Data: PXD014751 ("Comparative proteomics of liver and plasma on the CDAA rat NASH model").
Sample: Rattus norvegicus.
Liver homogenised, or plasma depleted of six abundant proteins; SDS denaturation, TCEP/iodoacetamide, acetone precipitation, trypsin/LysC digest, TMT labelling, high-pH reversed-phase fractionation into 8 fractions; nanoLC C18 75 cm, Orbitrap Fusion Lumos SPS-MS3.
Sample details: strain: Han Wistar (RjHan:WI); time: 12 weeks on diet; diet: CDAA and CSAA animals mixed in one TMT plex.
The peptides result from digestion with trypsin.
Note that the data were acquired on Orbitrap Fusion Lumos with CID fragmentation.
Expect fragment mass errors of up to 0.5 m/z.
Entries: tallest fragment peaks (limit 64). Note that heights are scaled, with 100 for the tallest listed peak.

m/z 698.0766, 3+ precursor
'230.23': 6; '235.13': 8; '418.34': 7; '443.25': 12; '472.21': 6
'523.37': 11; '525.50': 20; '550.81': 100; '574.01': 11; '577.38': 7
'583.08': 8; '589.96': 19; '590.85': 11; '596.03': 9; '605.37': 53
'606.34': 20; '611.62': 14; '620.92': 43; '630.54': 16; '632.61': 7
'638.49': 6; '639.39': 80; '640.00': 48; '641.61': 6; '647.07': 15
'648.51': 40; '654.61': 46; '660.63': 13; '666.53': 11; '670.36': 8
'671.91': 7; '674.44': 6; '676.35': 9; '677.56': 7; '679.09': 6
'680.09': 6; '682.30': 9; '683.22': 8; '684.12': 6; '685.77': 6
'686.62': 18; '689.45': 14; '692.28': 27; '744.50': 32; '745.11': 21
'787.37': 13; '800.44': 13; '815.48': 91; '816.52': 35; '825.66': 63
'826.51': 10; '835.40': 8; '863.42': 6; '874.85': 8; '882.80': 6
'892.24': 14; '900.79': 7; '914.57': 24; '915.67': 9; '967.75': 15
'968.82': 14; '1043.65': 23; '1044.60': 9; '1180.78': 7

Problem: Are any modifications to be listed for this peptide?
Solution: Yes, the peptide has a TMT 6/10/11-plex tag on the N-terminus and a TMT 6/10/11-plex tag on K10.

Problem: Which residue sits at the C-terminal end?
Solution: Leucine or isoleucine, written L/I.

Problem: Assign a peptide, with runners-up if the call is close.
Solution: (+229.16)-VFEPLPHENK(+229.16)PLTL (confidence 0.99)

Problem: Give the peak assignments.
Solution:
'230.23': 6 [none]; '235.13': 8 [none]; '418.34': 7 [none]; '443.25': 12 [y4]; '472.21': 6 [none]
'523.37': 11 [none]; '525.50': 20 [b7++]; '550.81': 100 [b10+++]; '574.01': 11 [none]; '577.38': 7 [a3]
'583.08': 8 [none]; '589.96': 19 [b8++]; '590.85': 11 [none]; '596.03': 9 [none]; '605.37': 53 [b3]
'606.34': 20 [b3 iso1]; '611.62': 14 [none]; '620.92': 43 [b12+++]; '630.54': 16 [y9-H2O++]; '632.61': 7 [none]
'638.49': 6 [none]; '639.39': 80 [y9++]; '640.00': 48 [none]; '641.61': 6 [none]; '647.07': 15 [b9++]
'648.51': 40 [none]; '654.61': 46 [b13+++]; '660.63': 13 [none]; '666.53': 11 [none]; '670.36': 8 [none]
'671.91': 7 [none]; '674.44': 6 [a4]; '676.35': 9 [none]; '677.56': 7 [none]; '679.09': 6 [none]
'680.09': 6 [none]; '682.30': 9 [none]; '683.22': 8 [none]; '684.12': 6 [none]; '685.77': 6 [none]
'686.62': 18 [none]; '689.45': 14 [none]; '692.28': 27 [precursor-H2O+++]; '744.50': 32 [y11++]; '745.11': 21 [none]
'787.37': 13 [none]; '800.44': 13 [y5]; '815.48': 91 [b5]; '816.52': 35 [b5 iso1]; '825.66': 63 [b10++]
'826.51': 10 [none]; '835.40': 8 [none]; '863.42': 6 [none]; '874.85': 8 [none]; '882.80': 6 [y13++]
'892.24': 14 [none]; '900.79': 7 [none]; '914.57': 24 [y6]; '915.67': 9 [y6 iso1]; '967.75': 15 [none]
'968.82': 14 [none]; '1043.65': 23 [y7]; '1044.60': 9 [y7 iso1]; '1180.78': 7 [y8]

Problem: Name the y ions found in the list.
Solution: y4, y5, y6, y7, y8, y9, y11 and y13.

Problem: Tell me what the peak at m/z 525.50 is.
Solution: Peak m/z 525.50 -> b7++: the first 7 residues (VFEPLPH), charge 2+.

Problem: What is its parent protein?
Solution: Cystatin-B (Cstb, P01041), residues 69 to 82.